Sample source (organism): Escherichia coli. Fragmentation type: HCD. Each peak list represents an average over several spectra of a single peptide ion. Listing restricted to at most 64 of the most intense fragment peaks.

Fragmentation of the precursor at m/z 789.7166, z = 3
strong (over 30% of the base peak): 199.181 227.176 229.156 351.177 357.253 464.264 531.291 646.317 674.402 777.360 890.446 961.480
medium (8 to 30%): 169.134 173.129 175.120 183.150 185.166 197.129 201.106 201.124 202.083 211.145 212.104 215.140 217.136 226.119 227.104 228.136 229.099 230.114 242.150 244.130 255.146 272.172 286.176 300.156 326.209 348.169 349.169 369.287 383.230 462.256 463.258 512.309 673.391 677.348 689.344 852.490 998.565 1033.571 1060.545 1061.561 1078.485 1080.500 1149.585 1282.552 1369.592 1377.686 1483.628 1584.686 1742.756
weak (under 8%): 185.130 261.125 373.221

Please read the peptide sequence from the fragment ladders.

The precursor m/z of 789.7166 at charge 3+ translates to a neutral mass of 2366.128 Da.

Stepping through the y ions from the C-terminus, beginning from water plus a proton (19.018):
y1 175.120: +156.102 = R
y2 272.172: +97.052 = P
y3 373.221: +101.049 = T
y5 531.291: +158.070 = a gap (could be A + S, or G + T, in either order)
y6 646.317: +115.026 = D
y7 777.360: +131.043 = M
y8 890.446: +113.086 = L/I
y9 961.480: +71.034 = A
y10 1060.545: +99.065 = V
y11 1282.552: +222.007 = C(+119.00)
y12 1369.592: +87.040 = S
y13 1483.628: +114.036 = N
y14 1584.686: +101.058 = T
y16 1742.756: +158.070 = a gap (could be A + S, or G + T, in either order)
Subtracting the last y ion from MH+: 624.38 = a gap (residues unknown)

b series, read from the N-terminus, beginning at a proton (1.007):
b2 227.176: +226.169 = a gap consistent with L/I + L/I
b(n) 512.309: +285.133 = a gap (could be E + R, or V + W, in either order)
b(n) 998.565: +486.256 = a gap (residues unknown)

b 512.309 plus y 1742.756 differs from the neutral mass plus two protons by 113.08 = L/I

So far the sequence reads <226.169><285.133>L<158.070>TNSC[Cysteinyl]VALMD<158.070>TPR, with masses in place of the unread parts. L = Leu or Ile.

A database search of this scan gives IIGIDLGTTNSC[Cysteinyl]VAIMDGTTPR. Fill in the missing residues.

II weighs 226.168, for the gap of 226.169.
GID weighs 285.132, for the gap of 285.133.
GT weighs 158.069, for the gap of 158.070.
GT weighs 158.069, for the gap of 158.070.
The peptide's calculated mass is 2366.128 Da.

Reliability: firm
Fragment ions:
175.12  y1
272.17  y2
373.22  y3
531.29  y5
646.32  y6
777.36  y7
890.45  y8
961.48  y9
1060.55  y10
1282.55  y11
1369.59  y12
1483.63  y13
1584.69  y14
1742.76  y16
227.18  b2
512.31  b5
998.57  b10
255.15  y2-NH3
199.18  a2
185.13  internal AI
202.08  internal NS
300.16  internal TTP
1061.56  y10+i